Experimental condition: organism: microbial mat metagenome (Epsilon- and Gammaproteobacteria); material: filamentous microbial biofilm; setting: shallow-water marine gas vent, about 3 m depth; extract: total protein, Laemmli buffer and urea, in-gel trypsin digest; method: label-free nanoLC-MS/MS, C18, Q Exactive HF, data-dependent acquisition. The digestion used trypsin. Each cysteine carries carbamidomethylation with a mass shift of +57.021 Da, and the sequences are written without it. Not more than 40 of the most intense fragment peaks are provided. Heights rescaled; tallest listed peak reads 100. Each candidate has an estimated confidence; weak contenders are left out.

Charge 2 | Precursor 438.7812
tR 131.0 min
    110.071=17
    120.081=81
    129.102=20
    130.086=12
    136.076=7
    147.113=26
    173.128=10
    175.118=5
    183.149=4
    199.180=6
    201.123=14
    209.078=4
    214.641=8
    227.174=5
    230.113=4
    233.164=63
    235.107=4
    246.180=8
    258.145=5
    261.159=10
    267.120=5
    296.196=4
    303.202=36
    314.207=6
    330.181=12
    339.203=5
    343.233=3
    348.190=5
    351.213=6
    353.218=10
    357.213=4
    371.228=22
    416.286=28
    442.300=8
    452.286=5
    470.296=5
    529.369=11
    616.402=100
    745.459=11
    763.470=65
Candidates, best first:
1. IFSLLGVK [0.99]
Mods: none
Molecular formula: C43H73N9O10
Theoretical neutral mass: 875.5480 Da
Share of listed intensity explained: 84%
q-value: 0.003
Observed mass: 875.548 Da
Order not fixed by the main ion series: none
Explained peaks:
- 120.081: immonium F
- 129.102: y1-H2O
- 130.086: y1-NH3
- 147.113: y1
- 173.128: internal SL-CO
- 199.180: internal LL-CO
- 201.123: internal SL
- 227.174: internal LL
- 233.164: a2
- 235.107: internal FS
- 246.180: y2
- 261.159: b2
- 296.196: internal SLL-H2O
- 303.202: y3
- 314.207: internal SLL
- 330.181: b3-H2O
- 348.190: b3
- 371.228: internal SLLG
- 416.286: y4
- 529.369: y5
- 616.402: y6
- 745.459: y7-H2O
- 763.470: y7